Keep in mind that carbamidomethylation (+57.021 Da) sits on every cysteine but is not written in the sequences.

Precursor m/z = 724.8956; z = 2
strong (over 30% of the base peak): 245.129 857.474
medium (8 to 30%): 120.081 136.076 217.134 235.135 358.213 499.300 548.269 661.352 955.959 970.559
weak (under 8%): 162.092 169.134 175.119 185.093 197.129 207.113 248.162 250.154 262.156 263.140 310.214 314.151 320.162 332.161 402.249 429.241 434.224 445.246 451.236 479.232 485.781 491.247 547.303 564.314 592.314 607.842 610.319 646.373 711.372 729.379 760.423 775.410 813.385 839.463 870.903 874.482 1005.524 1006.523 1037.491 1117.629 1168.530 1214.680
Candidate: FSPFLPVIGGGETK
Conf.: very strong
PTMs: none; Formula: C69H105N15O19; Precursor error: +3.8 ppm; Backbone bonds with an ion: 10 of 13; Precursor neutral mass: 1447.777 Da; Order not shown by the fragments: F1-S2, G11-E12, T13-K14
Peak assignments: 120.08 (immonium F); 169.13 (internal-PV-CO); 185.09 (internal-SP); 197.13 (internal-PV); 207.11 (a2); 217.13 (internal-PF-CO); 245.13 (internal-PF); 248.16 (y2); 310.21 (internal-LPV); 314.15 (b3-H2O); 332.16 (b3); 358.21 (internal-PFL); 429.24 (y9^2); 434.22 (y4); 445.25 (internal-SPFL); 451.24 (a4); 479.23 (b4); 485.78 (y10^2); 491.25 (y5); 548.27 (y6); 592.31 (b5); 607.84 (y12^2); 661.35 (y7); 760.42 (y8); 839.46 (y9-H2O); 857.47 (y9); 970.56 (y10); 1117.63 (y11); 1214.68 (y12)

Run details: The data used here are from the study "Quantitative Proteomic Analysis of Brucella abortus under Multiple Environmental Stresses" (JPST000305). The material is from Brucella abortus. The sample: strain: 104-M; material: cells. Cleavage enzyme: trypsin. Instrument of acquisition: Q Exactive.